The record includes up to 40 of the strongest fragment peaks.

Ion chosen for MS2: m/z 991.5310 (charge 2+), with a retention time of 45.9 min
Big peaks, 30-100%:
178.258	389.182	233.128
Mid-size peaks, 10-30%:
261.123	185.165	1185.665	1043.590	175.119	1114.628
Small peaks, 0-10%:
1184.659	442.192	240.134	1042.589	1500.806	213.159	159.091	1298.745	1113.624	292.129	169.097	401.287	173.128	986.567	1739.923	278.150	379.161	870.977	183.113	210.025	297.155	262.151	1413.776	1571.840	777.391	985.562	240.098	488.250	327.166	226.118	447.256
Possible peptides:
1. DKPAASDIAAGPTTLGDLLR - 0.90
Mods: none
Theoretical neutral mass: 1981.0480 Da
Error: -0.3 ppm
Cleavages seen: 6 of 19
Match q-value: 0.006
Labelled peaks:
y1	175.119
b2-H2O	226.118
y3	401.287
y9	985.562
y10	1042.589
y11	1113.624
y12	1184.659

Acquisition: Proteins were digested with trypsin. Instrument: Orbitrap Fusion Lumos (fragmentation by HCD).